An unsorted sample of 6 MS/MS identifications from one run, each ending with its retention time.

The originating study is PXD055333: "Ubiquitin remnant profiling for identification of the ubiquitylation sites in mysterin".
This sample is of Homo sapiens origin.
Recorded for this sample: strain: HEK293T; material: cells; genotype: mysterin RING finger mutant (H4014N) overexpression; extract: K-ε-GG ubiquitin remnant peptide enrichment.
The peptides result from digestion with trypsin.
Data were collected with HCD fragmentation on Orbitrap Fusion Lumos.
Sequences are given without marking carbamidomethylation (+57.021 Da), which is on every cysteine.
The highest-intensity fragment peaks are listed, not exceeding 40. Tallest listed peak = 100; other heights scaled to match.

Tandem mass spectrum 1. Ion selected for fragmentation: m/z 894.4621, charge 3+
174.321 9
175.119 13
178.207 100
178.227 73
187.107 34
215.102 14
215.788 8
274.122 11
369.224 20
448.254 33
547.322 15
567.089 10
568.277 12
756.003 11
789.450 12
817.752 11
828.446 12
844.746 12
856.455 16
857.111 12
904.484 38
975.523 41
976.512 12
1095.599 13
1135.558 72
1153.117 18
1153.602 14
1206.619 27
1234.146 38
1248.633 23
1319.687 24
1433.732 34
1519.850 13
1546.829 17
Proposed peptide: DVYDYLRPIALNLCADK[+114.0429]VSSVR
Probability: 99%
Assignments:
175.119 y1
187.107 a2
215.102 b2
274.122 internal LC
448.254 y4
547.322 y5
568.277 y9(2+)
789.450 y6
904.484 y7
975.523 y8
1135.558 b9
1206.619 b10
1234.146 y20(2+)
1248.633 y10
1319.687 b11
1433.732 b12
1546.829 b13
RT (min): 89.0

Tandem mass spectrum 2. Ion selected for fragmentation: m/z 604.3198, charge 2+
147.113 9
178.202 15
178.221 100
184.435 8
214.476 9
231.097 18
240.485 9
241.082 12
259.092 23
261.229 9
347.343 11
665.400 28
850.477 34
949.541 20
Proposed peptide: EEVGQYLK[+114.0429]K
Probability: 95%
Assignments:
147.113 y1
231.097 a2
241.082 b2-H2O
259.092 b2
665.400 y4
850.477 y6
949.541 y7
RT (min): 42.9

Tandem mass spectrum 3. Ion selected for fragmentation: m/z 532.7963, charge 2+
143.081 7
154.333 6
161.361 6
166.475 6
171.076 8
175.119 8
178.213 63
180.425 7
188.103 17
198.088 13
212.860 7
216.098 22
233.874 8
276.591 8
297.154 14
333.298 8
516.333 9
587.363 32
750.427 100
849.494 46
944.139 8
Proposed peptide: NTVYAVK[+114.0429]R
Probability: 99%
Assignments:
175.119 y1
188.103 a2
198.088 b2-H2O
216.098 b2
297.154 b3-H2O
587.363 y4
750.427 y5
849.494 y6
RT (min): 35.0

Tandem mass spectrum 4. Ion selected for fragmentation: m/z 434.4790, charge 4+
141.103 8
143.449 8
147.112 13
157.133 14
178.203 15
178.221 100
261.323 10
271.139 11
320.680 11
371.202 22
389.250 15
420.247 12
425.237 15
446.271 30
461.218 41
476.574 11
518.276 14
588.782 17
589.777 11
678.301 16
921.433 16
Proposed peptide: RVDFCKDPSAIGK[+114.0429]K
Probability: 98%
Assignments:
147.112 y1
371.202 b3
389.250 y2
446.271 y3
461.218 b7(2+)
518.276 b4
588.782 b10(2+)
678.301 b5
921.433 b7
RT (min): 42.3

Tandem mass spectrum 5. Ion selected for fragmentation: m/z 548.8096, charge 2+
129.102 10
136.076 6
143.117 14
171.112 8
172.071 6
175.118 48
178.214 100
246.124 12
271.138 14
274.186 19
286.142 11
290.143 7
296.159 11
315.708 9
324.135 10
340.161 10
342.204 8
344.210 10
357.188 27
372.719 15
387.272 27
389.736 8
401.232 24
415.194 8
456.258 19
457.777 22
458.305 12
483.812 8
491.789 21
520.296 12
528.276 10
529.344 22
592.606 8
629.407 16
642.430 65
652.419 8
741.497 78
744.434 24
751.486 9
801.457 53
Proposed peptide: [-17.0265]-QALGDK[+114.0429]IVR
Probability: 99%
Assignments:
175.118 y1
274.186 y2
286.142 internal LGD
296.159 b3
372.719 y5(2+)
387.272 y3
401.232 y6(2+)
415.194 internal GDK[+114.0429]
457.777 y7(2+)
528.276 internal LGDK[+114.0429]
629.407 y4
744.434 y5
801.457 y6
RT (min): 54.4

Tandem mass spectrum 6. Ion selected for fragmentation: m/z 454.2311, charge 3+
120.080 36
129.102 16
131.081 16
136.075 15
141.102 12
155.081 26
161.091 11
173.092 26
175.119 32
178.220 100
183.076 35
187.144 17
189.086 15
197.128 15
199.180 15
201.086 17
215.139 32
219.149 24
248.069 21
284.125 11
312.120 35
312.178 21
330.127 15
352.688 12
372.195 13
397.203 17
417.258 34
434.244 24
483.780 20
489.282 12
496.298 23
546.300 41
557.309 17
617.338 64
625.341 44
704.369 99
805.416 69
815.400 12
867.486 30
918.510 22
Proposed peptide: SCFVK[+114.0429]EALHR
Probability: 99%
Assignments:
120.080 immonium F
175.119 y1
248.069 b2
312.178 y2
434.244 y6(2+)
483.780 y7(2+)
489.282 internal FVK[+114.0429]
496.298 y4
557.309 y8(2+)
625.341 y5
867.486 y6
RT (min): 45.1